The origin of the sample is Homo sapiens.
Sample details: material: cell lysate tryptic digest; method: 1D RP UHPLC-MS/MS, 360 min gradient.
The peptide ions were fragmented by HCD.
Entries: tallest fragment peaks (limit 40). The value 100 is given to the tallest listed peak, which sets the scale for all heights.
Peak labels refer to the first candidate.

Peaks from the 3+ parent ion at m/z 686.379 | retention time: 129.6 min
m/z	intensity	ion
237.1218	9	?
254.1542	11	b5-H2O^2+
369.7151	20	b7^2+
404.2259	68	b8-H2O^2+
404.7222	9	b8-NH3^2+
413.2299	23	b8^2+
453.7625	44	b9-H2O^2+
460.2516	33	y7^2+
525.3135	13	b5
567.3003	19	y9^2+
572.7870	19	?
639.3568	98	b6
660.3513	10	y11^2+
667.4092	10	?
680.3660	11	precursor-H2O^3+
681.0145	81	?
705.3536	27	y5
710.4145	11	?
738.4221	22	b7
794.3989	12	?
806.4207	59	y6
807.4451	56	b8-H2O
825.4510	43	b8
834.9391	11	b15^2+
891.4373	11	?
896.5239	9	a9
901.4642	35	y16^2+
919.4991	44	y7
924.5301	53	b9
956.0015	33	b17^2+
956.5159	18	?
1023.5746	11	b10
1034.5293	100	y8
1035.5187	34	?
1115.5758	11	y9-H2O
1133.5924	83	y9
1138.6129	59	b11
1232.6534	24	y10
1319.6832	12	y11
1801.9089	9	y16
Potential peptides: {"RVPTANVSVVDLTC(+57.02)RLEK": "99%"}
Chemical formula: C87H153N27O28S | Monoisotopic mass: 2056.1099 Da | Backbone bonds with an ion: 12 of 17 | Source protein: Glyceraldehyde-3-phosphate dehydrogenase (GAPDH, P04406) | Protein's organism: Homo sapiens | Measured neutral mass: 2056.115 Da | Order not shown by the fragments: R1-V2, P3-A5, C14-R15, L16-E17